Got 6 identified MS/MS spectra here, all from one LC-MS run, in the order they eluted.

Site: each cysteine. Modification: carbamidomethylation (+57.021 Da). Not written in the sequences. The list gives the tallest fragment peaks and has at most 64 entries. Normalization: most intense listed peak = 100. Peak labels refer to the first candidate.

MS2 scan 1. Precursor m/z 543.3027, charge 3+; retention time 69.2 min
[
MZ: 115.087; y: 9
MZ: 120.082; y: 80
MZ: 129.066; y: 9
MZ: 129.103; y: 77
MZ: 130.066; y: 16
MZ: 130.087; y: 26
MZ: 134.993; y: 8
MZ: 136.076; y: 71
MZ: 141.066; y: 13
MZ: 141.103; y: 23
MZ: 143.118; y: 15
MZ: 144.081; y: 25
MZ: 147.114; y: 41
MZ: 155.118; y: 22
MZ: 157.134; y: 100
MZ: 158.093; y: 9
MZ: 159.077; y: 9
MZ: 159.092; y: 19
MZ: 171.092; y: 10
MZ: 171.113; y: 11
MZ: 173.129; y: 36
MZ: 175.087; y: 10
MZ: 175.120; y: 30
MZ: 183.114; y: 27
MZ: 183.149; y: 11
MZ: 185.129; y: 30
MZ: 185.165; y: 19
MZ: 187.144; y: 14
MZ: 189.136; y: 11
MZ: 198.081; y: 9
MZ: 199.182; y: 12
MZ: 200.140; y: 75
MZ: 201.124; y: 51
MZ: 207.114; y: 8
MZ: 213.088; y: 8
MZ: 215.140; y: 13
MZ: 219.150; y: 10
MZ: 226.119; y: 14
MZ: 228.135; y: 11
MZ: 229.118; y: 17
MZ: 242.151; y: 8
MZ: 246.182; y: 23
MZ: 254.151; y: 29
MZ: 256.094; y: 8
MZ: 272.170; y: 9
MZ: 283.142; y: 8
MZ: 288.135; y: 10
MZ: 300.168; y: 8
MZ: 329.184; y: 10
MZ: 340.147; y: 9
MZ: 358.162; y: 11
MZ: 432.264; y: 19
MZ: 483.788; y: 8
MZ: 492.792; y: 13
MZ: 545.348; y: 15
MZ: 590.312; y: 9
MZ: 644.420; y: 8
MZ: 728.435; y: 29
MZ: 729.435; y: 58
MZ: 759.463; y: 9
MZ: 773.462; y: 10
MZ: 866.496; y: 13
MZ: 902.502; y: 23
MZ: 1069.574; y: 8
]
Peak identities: 147.114 (y1 +K), 246.182 (y2 +V), 759.463 (y7), 492.792 (y9++ +PQ), 159.077 (b2 +GT), 129.103 (y1-H2O), 130.087 (y1-NH3), 483.788 (y9-H2O++), 141.066 (b2-H2O), 254.151 (b3-H2O)
Hits:
#1 GTIVGTDPQTDIAIVK [highly likely]
Mods: none
Error: +2.1 ppm
Protein match: Probable periplasmic serine endoprotease DegP-like (degP, Q1Q2D9)
Stretches of unproven order: G1-T2, I3-D7, P8-Q9, T10-I14

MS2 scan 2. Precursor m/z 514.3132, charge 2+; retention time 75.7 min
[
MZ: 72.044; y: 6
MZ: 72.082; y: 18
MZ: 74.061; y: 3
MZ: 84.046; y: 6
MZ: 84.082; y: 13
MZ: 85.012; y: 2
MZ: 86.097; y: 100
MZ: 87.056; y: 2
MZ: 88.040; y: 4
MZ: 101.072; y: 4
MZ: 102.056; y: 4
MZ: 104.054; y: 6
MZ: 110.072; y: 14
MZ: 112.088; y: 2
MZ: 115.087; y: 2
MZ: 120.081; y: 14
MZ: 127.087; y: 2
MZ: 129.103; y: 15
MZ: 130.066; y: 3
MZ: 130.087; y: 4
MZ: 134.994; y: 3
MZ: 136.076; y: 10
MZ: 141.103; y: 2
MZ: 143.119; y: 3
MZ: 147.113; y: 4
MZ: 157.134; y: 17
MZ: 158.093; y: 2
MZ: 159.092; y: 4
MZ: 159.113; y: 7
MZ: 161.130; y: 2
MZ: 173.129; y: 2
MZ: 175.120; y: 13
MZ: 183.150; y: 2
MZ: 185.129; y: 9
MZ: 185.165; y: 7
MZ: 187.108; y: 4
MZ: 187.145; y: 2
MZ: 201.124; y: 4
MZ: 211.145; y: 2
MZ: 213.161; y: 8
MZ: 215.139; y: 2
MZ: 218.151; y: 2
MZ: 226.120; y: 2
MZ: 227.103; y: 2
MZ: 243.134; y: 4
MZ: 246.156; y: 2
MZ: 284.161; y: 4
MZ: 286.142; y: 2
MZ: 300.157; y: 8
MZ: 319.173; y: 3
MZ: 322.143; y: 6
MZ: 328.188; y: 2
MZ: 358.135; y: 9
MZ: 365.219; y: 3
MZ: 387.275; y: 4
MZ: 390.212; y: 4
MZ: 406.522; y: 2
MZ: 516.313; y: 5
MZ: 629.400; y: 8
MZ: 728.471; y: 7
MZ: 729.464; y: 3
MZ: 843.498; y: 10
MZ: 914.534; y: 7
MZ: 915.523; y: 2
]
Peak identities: 175.120 (y1 +R), 387.275 (y3 +LV), 516.313 (y4 +E), 629.400 (y5 +L), 728.471 (y6 +V), 843.498 (y7 +D), 914.534 (y8 +A), 185.129 (b2 +IA), 300.157 (b3 +D), 158.093 (y1-NH3), 157.134 (a2), 185.165 (internal-VL-CO), 213.161 (internal-VL), 215.139 (internal-LE-CO), 243.134 (internal-LE), 286.142 (internal-ADV), 328.188 (internal-DVL), 72.082 (immonium V), 84.046 (immonium E-H2O), 86.097 (immonium L/I), 88.040 (immonium D), 102.056 (immonium E), 112.088 (immonium R-NH3)
Hits:
#1 IADVLELVR [almost certain]
Mods: none
Error: +4.4 ppm
Protein match: Phosphoglycolate phosphatase (gph, Q1Q7N3)
Stretches of unproven order: L7-V8

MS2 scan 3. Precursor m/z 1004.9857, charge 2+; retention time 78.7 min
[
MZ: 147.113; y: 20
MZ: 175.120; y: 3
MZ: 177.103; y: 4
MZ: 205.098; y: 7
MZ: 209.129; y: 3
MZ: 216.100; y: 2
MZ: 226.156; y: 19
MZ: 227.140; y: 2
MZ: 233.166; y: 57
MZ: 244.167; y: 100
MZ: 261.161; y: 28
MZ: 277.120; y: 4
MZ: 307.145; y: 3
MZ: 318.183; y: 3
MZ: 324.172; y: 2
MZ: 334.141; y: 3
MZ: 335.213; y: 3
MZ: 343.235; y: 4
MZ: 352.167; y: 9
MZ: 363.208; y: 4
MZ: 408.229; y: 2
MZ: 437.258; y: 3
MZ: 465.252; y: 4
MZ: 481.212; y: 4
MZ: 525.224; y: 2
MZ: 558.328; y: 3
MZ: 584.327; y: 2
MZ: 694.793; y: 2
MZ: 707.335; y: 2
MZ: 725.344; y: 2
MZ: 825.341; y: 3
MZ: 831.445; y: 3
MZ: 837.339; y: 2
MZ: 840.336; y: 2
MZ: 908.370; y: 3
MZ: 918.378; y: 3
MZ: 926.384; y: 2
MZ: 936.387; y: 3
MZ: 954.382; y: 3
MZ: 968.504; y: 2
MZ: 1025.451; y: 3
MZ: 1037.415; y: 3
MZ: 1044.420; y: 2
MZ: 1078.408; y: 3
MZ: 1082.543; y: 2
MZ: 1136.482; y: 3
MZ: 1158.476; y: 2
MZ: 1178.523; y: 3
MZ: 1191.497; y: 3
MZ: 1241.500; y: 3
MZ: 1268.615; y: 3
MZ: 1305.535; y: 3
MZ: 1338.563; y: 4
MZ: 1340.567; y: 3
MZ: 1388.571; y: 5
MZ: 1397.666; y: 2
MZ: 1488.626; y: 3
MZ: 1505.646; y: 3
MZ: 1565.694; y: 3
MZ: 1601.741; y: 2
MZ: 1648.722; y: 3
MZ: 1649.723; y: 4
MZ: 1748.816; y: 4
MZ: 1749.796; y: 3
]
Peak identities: 147.113 (y1 +K), 244.167 (y2 +P), 343.235 (y3 +V), 558.328 (y5 +NT), 831.445 (y7 +CI), 968.504 (y8 +H), 1082.543 (y9 +N), 1268.615 (y11 +AD), 1397.666 (y12 +E), 1601.741 (y14 +GF), 1748.816 (y15 +F), 261.161 (b2 +FI), 408.229 (b3 +F), 465.252 (b4 +G), 1178.523 (b10), 1338.563 (b11 +C), 1565.694 (b13 +IN), 226.156 (y2-H2O), 227.140 (y2-NH3), 1648.722 (b14-H2O), 1649.723 (b14-NH3), 233.166 (a2), 437.258 (a4), 177.103 (internal-FG-CO), 205.098 (internal-FG), 216.100 (internal-NT), 277.120 (internal-FE), 318.183 (internal-IFG), 334.141 (internal-GFE), 352.167 (internal-FGF), 481.212 (internal-FGFE), 525.224 (internal-NHCI)
Hits:
#1 FIFGFEADNHCINTVPK [almost certain]
Mods: only the fixed ones
Error: +2.8 ppm
Protein match: Nitrite oxidoreductase subunit A (narG, Q1PZD8)
Stretches of unproven order: F1-I2, A7-D8

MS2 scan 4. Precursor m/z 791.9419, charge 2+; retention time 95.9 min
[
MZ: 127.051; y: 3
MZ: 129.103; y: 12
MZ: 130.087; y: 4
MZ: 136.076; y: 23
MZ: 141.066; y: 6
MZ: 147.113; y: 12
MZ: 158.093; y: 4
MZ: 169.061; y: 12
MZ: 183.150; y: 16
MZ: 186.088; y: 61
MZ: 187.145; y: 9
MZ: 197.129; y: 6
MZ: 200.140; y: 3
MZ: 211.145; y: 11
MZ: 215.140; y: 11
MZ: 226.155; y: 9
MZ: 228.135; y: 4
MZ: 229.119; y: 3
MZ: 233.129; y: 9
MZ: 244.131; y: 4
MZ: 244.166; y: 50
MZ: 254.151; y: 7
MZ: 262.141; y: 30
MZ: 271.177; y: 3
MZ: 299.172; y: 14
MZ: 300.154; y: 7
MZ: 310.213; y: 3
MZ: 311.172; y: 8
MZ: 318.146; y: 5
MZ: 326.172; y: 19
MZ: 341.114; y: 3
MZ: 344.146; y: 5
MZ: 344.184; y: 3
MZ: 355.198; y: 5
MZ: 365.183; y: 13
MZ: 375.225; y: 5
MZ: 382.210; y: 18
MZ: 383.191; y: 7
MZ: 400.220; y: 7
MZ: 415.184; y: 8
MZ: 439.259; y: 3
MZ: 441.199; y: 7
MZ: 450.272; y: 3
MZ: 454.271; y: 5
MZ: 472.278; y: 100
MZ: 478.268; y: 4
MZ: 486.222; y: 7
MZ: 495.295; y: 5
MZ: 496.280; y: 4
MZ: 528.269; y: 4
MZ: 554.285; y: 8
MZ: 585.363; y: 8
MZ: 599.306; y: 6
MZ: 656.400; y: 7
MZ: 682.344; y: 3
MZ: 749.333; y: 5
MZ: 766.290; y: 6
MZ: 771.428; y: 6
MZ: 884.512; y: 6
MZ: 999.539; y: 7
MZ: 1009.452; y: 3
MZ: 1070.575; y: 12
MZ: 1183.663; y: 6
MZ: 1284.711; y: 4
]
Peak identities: 147.113 (y1 +K), 262.141 (y2 +D), 375.225 (y3 +I), 472.278 (y4 +P), 585.363 (y5 +L), 656.400 (y6 +A), 771.428 (y7 +D), 884.512 (y8 +L), 999.539 (y9 +D), 1070.575 (y10 +A), 1183.663 (y11 +L), 1284.711 (y12 +T), 186.088 (b2 +AN), 299.172 (b3 +L), 400.220 (b4 +T), 129.103 (y1-H2O), 130.087 (y1-NH3), 244.131 (y2-H2O), 454.271 (y4-H2O), 169.061 (b2-NH3), 382.210 (b4-H2O), 383.191 (b4-NH3), 495.295 (b5-H2O), 496.280 (b5-NH3), 682.344 (b7-NH3), 158.093 (a2), 271.177 (a3), 183.150 (internal-LP-CO), 187.145 (internal-LT-CO), 197.129 (internal-LT-H2O), 200.140 (internal-NL-CO), 211.145 (internal-LP), 215.140 (internal-LT), 228.135 (internal-NL), 229.119 (internal-DL), 300.154 (internal-LAD), 326.172 (internal-PID), 344.146 (internal-DLD), 415.184 (internal-ADLD), 439.259 (internal-LPID)
Hits:
#1 ANLTLADLDALPIDK [almost certain]
Mods: none
Error: +5.0 ppm
Protein match: RidA family protein (KsCSTR_11150, Q1PYJ8)
Stretches of unproven order: A1-N2

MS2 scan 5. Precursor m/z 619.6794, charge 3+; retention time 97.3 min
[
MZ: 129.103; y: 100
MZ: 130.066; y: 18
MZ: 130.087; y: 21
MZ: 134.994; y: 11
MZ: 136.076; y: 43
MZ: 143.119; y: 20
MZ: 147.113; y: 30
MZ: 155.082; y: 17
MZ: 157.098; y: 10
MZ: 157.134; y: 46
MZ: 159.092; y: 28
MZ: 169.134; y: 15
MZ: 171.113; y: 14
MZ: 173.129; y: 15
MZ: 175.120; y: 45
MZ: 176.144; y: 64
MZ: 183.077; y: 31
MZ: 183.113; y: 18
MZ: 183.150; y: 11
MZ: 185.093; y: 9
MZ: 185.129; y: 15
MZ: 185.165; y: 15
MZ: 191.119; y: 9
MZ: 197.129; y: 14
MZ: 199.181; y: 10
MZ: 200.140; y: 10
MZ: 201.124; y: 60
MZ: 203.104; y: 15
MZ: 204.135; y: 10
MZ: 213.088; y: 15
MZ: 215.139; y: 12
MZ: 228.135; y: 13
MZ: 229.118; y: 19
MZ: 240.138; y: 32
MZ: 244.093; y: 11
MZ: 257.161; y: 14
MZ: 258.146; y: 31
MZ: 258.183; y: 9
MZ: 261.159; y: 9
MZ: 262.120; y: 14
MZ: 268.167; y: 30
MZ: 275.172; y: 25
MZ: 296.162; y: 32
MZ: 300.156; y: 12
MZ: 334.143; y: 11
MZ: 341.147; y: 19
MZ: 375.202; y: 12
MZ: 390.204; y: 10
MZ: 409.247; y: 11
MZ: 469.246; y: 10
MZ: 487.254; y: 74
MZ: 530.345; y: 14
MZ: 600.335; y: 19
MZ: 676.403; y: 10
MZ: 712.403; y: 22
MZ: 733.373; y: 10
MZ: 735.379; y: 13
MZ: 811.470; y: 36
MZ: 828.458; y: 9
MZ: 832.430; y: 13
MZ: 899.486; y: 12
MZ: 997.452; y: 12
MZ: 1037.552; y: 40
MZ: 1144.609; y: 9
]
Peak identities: 147.113 (y1 +K), 275.172 (y2 +Q), 390.204 (y3 +D), 487.254 (y4 +P), 600.335 (y5 +L), 828.458 (y7 +DI), 899.486 (y8 +A), 712.403 (b6), 811.470 (b7 +V), 1144.609 (b10 +FAD), 129.103 (y1-H2O), 130.087 (y1-NH3), 257.161 (y2-H2O), 258.146 (y2-NH3), 469.246 (y4-H2O), 300.156 (internal-ADI), 334.143 (internal-FAD), 341.147 (internal-PDQ), 375.202 (internal-QVF)
Hits:
#1 KLNIDQVFADILPDQK [almost certain]
Mods: none
Error: +6.5 ppm
Stretches of unproven order: K1-Q6

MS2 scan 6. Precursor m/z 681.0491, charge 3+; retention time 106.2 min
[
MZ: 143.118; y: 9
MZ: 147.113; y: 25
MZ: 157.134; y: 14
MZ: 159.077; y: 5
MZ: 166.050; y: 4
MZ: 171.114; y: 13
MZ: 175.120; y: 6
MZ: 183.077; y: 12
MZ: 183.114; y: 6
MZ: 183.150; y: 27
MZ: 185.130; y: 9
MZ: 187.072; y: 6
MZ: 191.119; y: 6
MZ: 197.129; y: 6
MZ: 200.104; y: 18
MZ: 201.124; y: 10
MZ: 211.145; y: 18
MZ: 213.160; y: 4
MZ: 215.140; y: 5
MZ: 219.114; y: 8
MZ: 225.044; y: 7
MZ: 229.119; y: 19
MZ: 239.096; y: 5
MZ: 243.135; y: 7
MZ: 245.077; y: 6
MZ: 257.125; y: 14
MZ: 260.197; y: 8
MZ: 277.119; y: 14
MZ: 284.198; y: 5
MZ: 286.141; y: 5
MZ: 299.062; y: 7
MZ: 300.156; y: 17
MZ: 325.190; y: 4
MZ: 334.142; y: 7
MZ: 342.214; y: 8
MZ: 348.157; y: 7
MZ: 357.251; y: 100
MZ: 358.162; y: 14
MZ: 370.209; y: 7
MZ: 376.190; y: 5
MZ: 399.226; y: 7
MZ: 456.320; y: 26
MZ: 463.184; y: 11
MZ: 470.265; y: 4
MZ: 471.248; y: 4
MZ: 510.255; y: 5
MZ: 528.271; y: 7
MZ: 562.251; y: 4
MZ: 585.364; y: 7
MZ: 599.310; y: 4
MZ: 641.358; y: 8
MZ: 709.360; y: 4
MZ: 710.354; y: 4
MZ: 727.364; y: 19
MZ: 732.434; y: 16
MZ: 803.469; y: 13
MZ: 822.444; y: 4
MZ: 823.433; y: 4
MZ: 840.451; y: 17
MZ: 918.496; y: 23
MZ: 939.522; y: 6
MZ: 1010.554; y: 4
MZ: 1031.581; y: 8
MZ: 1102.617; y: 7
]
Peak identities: 147.113 (y1 +K), 260.197 (y2 +I), 357.251 (y3 +P), 456.320 (y4 +V), 585.364 (y5 +E), 732.434 (y6 +F), 803.469 (y7 +A), 918.496 (y8 +D), 1031.581 (y9 +L), 1102.617 (y10 +A), 200.104 (b2 +AQ), 257.125 (b3 +G), 370.209 (b4 +I), 727.364 (b7 +LDE), 840.451 (b8 +I), 939.522 (b9 +V), 1010.554 (b10 +A), 183.077 (b2-NH3), 709.360 (b7-H2O), 822.444 (b8-H2O), 342.214 (a4), 143.118 (internal-GI-CO), 157.134 (internal-AL-CO), 159.077 (internal-DA-CO), 171.114 (internal-GI), 183.150 (internal-PI-CO), 185.130 (internal-AL), 187.072 (internal-DA), 191.119 (internal-AF-CO), 197.129 (internal-VP), 201.124 (internal-LD-CO), 211.145 (internal-PI), 213.160 (internal-IV), 215.140 (internal-EI-CO), 219.114 (internal-AF), 229.119 (internal-LD), 243.135 (internal-EI), 245.077 (internal-DE), 277.119 (internal-FE), 284.198 (internal-GIL), 300.156 (internal-ALD), 334.142 (internal-DAF), 348.157 (internal-AFE), 358.162 (internal-LDE), 376.190 (internal-FEV), 399.226 (internal-GILD), 463.184 (internal-DAFE), 471.248 (internal-ILDE)
Hits:
#1 AQGILDEIVALDAFEVPIK [almost certain]
Mods: none
Error: +5.5 ppm
Protein match: Putative hydroxylamine oxidoreductase hao (hao, Q1Q5N7)
Stretches of unproven order: A1-Q2, L5-E7

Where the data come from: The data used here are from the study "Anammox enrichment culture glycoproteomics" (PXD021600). The study's record names Candidatus Kuenenia stuttgartensis and Candidatus Brocadia sapporoensis. Sample conditions: material: enrichment culture biomass. Cleaved with trypsin. Spectra were acquired by HCD fragmentation; the instrument was Q Exactive.